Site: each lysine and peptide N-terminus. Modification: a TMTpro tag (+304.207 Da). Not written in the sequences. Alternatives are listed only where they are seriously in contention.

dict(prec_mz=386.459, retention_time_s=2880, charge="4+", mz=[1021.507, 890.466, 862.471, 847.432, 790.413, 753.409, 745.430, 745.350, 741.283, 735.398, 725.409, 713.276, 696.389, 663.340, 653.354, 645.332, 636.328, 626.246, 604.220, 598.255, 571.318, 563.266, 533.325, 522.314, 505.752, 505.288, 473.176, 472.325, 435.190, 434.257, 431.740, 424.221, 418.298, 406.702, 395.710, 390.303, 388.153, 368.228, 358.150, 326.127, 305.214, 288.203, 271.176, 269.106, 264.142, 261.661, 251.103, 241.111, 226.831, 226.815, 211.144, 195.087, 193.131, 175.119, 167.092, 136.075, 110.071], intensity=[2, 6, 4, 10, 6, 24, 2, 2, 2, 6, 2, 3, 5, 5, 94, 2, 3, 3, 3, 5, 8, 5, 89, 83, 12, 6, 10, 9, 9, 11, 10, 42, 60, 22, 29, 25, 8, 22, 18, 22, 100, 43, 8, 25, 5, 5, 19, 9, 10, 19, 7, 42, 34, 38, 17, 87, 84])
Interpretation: LDYGHMHPIR (confident)
Mods: only the fixed ones
Theoretical neutral mass: 1541.8098 Da
Backbone bonds with an ion: 9 of 9
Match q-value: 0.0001
Neutral mass: 1541.807 Da
Ions assigned:
ion	m/z
y1	175.119
y2	288.203
y3 2+	193.131
y4	522.314
y4 2+	261.661
y5	653.354
y6	790.413
y6 2+	395.710
y6 3+	264.142
y7	847.432
y7 2+	424.221
y8 2+	505.752
y9 2+	563.266
b1	418.298
b2	533.325
b3	696.389
b4	753.409
b5	890.466
b6	1021.507
y2-NH3	271.176
y3-NH3	368.228
y4-NH3	505.288
y5-NH3	636.328
b4-H2O	735.398
a1	390.303
a5	862.471
int GH-CO	167.092
int GH	195.087
int PI	211.144
int HM-CO	241.111
int HM	269.106
int GHM	326.127
int YGH	358.150
int DYGH	473.176
Imm-H	110.071
Imm-Y	136.075
tag ion	305.214

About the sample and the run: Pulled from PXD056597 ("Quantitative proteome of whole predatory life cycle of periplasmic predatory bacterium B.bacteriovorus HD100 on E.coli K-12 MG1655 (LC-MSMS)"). Sample species: Bdellovibrio bacteriovorus HD100. Conditions of this sample: strain: HD100 and K-12 MG1655; material: cell pellet; genotype: wild type; medium: Ca/HEPES buffer. Digestion of the proteins employed trypsin. Mass spectrometer used: Orbitrap Fusion Lumos.